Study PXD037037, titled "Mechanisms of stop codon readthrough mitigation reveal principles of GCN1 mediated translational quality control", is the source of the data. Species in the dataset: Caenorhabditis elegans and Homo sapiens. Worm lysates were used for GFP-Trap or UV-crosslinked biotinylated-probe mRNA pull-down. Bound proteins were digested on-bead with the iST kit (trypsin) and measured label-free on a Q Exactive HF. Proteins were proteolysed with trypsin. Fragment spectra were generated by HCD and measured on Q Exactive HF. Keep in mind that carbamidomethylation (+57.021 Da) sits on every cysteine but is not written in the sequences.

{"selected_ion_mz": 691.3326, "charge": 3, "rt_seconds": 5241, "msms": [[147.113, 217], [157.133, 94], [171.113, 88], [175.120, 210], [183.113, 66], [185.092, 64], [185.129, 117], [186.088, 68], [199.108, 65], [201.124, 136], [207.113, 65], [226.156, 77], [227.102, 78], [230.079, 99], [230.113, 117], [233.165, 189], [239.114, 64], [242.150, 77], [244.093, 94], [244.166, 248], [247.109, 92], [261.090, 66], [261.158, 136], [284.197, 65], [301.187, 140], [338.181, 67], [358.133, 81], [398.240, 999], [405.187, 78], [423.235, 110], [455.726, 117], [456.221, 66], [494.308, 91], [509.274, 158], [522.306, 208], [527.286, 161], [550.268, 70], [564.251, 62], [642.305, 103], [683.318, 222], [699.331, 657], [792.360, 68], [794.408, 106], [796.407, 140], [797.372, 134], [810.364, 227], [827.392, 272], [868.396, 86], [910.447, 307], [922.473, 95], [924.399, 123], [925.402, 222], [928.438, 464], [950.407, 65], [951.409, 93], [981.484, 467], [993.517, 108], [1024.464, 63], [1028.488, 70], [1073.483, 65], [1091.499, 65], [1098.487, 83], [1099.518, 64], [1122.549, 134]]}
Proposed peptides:
1. LATHVCIN(deam)AYTQGDEPGPK [0.45]
Measured neutral mass: 2070.976 Da
Ion assignments: y_4 = 398.240, y_7 = 699.331, b_9 = 981.484, y_9 = 928.438, b_8 = 910.447, y_8 = 827.392, y_2 = 244.166, y_8-NH3 = 810.364, y_1 = 147.113, b_5 = 522.306, y_5 = 527.286, y_5-H2O = 509.274, y_3 = 301.187, b_2 = 185.129, b_8++ = 455.726, int(TQ) = 230.113, b_4 = 423.235, y_6 = 642.305, a_2 = 157.133, a_5 = 494.308, int(EP) = 227.102, y_2-H2O = 226.156, int(QG) = 186.088, int(THV) = 338.181, y_10 = 1091.499, y_10-H2O = 1073.483, int(EP-CO) = 199.108, int(TH) = 239.114